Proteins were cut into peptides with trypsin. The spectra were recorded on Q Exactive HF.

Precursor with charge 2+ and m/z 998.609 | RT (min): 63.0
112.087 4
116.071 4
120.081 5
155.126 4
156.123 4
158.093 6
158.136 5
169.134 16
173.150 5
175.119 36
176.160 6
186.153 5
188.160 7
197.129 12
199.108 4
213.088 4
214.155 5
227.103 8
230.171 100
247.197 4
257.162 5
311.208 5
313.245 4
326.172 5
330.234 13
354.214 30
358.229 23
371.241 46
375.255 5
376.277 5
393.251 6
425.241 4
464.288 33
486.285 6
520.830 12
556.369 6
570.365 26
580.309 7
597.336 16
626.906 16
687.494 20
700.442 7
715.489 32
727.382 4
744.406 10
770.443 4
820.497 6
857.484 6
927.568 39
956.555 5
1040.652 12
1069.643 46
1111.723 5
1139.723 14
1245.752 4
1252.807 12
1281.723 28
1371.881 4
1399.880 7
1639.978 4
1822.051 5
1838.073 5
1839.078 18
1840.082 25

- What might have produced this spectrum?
  [+229.1629]-QK[+229.1629]PDIVLFPEPVR (confident, 99%)

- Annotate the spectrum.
  * 112.09 = R-NH3 immonium
* 120.08 = F immonium
* 158.09 = y_1-NH3
* 169.13 = int(PV-CO)
* 175.12 = y_1
* 197.13 = int(PV)
* 199.11 = int(PE-CO)
* 213.09 = int(PD)
* 227.10 = int(PE)
* 230.17 = cleaved tag
* 257.16 = y_2-NH3
* 326.17 = int(PDI)
* 330.23 = a_1
* 354.21 = y_3-NH3
* 358.23 = b_1
* 371.24 = y_3
* 425.24 = int(PDIV)
* 570.37 = b_6++
* 580.31 = y_5-NH3
* 597.34 = y_5
* 626.91 = b_7++
* 687.49 = a_2
* 700.44 = b_8++
* 715.49 = b_2
* 727.38 = y_6-NH3
* 744.41 = y_6
* 857.48 = y_7
* 927.57 = b_4
* 956.56 = y_8
* 1040.65 = b_5
* 1069.64 = y_9
* 1111.72 = a_6
* 1139.72 = b_6
* 1252.81 = b_7
* 1281.72 = y_11
* 1371.88 = a_8
* 1399.88 = b_8

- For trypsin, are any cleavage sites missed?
  None present.

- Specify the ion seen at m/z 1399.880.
  Peak m/z 1399.880 -> b_8: the first 8 residues (QKPDIVLF), charge 1+.

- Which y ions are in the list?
  y1, y3, y5, y6, y7, y8, y9 and y11.